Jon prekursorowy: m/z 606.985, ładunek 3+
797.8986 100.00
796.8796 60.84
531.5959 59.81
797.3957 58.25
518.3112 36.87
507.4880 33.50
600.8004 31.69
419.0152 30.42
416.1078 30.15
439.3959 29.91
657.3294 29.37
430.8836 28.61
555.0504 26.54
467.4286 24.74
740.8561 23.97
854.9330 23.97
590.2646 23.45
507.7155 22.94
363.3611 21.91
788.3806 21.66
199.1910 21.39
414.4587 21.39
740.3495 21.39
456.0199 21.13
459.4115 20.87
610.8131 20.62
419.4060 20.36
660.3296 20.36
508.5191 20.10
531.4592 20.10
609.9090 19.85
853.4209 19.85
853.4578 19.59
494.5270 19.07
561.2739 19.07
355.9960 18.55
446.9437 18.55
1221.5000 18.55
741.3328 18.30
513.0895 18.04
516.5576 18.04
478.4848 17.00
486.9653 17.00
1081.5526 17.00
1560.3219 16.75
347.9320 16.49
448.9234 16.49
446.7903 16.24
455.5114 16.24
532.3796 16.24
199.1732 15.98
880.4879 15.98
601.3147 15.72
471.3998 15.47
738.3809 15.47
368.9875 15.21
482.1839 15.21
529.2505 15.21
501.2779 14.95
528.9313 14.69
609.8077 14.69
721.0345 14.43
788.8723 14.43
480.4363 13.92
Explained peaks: y8+ = 880.4879 | y10+ +SN = 1081.5526 | y11++ +H = 609.8077 | y12++ +T = 660.3296 | y13++ +C[+57.0215] = 740.3495 | y14++ +I = 796.8796 | y14+++ = 531.5959 | y15++ +L = 853.4209 | y11-H2O++ = 600.8004 | y14-NH3++ = 788.3806 | p-NH3+++ = 601.3147 | y13++ isotope = 740.8561
Best hit: ILIC[+57.0215]THSNSAADLYIK
Estimated confidence: probable
Alternative assignments: none in contention
PTMs: carbamidomethylation on C4 | Elemental formula: C80H131N21O25S | Explained intensity: 22% | Cleavages seen: 7 of 15 | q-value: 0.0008 | Precursor neutral mass: 1817.933 Da

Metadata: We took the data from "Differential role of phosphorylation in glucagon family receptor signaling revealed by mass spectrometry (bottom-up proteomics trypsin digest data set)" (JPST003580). The sample is from Homo sapiens. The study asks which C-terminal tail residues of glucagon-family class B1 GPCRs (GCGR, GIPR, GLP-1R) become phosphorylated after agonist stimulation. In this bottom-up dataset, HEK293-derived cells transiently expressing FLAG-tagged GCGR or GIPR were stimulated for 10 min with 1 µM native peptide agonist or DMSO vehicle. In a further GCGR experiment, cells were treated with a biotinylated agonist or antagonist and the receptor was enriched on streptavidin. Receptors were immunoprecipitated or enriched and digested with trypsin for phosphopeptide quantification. Conditions of this sample: strain: FreeStyle 293-F; material: cells; treatment: GIP (1-42); dose: 1 µM; time: 10 min. Cleavage enzyme: trypsin.